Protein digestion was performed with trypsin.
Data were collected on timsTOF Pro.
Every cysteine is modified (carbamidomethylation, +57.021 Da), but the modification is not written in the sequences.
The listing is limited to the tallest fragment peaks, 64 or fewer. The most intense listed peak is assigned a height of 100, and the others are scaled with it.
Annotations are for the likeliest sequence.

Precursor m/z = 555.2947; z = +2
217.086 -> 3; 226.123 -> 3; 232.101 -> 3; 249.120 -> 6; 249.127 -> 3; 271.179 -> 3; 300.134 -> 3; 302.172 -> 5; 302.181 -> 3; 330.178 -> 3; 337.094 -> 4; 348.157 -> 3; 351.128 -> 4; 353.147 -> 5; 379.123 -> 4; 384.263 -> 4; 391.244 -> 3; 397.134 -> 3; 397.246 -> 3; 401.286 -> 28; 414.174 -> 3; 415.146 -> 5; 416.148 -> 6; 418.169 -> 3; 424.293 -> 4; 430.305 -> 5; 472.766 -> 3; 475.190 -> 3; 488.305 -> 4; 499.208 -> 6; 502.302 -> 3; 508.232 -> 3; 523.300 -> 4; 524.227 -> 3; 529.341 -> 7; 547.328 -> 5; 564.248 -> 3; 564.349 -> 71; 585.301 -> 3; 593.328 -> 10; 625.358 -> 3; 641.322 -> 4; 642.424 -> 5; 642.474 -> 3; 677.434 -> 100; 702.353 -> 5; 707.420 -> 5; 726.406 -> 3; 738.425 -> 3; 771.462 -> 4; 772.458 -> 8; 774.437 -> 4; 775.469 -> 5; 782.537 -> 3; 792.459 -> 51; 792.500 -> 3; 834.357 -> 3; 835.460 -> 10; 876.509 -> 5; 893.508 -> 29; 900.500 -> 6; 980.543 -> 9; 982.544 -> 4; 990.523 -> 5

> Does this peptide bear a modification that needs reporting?
No.

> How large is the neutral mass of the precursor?
Taking the proton mass 1.00728 off the m/z and then multiplying by 2 gives 1108.575 Da.

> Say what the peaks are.
y3+ +LLR = 401.286, y4+ +Y = 564.349, y5+ +L = 677.434, y6+ +D = 792.459, y7+ +T = 893.508, y8+ +S = 980.543, y2-NH3+ = 271.179, y3-NH3+ = 384.263, y4-NH3+ = 547.328, b4-H2O+ = 415.146

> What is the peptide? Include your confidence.
#1 ESTDLYLLR | confident